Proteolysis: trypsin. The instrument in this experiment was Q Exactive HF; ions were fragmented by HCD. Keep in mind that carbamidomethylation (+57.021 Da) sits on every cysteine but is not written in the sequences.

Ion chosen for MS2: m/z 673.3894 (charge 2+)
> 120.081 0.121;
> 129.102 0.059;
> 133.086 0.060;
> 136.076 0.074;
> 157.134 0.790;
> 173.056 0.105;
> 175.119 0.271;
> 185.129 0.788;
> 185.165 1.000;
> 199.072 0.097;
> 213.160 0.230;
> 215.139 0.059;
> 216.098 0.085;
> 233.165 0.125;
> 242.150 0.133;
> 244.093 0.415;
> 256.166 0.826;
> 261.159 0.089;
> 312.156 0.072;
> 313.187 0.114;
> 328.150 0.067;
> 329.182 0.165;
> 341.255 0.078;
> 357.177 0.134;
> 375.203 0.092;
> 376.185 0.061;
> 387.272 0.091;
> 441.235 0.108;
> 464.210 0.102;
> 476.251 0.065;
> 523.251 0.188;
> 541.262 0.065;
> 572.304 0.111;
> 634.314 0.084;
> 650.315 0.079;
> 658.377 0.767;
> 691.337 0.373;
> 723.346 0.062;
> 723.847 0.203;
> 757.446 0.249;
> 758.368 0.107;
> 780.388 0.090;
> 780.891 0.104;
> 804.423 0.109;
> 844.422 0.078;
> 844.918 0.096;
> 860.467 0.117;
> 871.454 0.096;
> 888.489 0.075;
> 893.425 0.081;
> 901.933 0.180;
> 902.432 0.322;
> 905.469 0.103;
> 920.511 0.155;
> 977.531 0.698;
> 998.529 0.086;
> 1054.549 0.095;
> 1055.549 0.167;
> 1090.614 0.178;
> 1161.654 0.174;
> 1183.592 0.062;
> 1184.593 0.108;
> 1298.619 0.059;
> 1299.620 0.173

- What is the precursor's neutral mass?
  First m/z − 1.00728, then × 2: 1344.764 Da.

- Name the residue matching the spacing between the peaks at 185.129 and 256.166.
  The interval measures 71.037 and matches alanine (A), residue mass 71.037.

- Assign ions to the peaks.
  {"y6": 658.377, "y7": 757.446, "y8": 920.511, "y9": 977.531, "y10": 1090.614, "y11": 1161.654, "b2": 185.129, "b3": 256.166, "y1-18": 129.102, "a2": 157.134, "internal ALG": 242.150, "internal PTE": 328.150, "internal PTEL": 441.235, "Imm-Y": 136.076}

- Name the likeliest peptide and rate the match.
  {"AIALGYVPTELAK": "99%"}

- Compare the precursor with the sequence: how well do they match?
  Error in ppm: -0.8 (calculated m/z 673.3899).